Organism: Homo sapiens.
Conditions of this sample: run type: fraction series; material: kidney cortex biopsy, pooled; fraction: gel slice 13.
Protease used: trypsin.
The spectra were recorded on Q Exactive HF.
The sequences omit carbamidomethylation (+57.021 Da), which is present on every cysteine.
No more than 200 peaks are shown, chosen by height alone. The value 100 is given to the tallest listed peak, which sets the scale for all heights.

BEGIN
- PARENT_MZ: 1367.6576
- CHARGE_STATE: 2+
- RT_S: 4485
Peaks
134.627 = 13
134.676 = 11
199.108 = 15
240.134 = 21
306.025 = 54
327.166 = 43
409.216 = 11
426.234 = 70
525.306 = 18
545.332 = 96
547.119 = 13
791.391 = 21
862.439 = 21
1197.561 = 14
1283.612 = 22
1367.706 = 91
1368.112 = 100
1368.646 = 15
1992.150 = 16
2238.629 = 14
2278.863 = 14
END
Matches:
  [+27.9949]-GLQVVEHACSVTSLMMGETMPSITK (confidence 0.40)
  something unlisted (confidence 0.60)
Ions assigned: y5 545.332, b2 199.108, b3 327.166, b4 426.234, b5 525.306, b7 791.391, b8 862.439, b4-NH3 409.216